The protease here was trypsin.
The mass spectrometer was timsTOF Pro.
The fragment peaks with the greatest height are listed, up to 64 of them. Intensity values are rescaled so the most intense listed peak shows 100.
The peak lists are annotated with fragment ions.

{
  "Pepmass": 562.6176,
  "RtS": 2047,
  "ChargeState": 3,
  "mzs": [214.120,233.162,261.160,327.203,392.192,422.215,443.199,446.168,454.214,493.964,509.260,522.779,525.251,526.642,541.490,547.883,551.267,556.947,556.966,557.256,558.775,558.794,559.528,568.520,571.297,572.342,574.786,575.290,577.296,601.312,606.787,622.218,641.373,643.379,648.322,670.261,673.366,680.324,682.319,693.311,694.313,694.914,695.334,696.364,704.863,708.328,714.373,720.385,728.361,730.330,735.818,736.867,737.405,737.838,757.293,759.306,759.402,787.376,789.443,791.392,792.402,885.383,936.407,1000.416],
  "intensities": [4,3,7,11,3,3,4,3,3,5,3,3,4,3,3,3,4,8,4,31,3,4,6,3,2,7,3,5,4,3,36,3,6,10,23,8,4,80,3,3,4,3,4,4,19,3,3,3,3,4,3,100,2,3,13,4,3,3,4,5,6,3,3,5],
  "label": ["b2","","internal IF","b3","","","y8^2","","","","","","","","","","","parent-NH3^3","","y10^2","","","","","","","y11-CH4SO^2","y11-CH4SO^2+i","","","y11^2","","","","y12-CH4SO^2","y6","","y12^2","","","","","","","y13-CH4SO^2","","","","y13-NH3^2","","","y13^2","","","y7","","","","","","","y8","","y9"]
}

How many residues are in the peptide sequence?
15 amino acid residues.

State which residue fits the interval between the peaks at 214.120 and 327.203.
The gap amounts to 113.083; the matching residue is leucine or isoleucine (L/I) at residue mass 113.084.

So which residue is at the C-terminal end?
Arginine [R].

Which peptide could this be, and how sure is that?
NVIFVIDKSGSM[+15.9949]M[+15.9949]GR, probability 99%

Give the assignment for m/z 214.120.
mz=214.120; ion=b2; description=the first 2 residues (NV), charge 1+

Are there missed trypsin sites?
1 skipped, after K8.

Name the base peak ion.
m/z: 736.867 | Ion: y13^2 | Description: the last 13 residues (IFVIDKSGSMMGR), charge 2+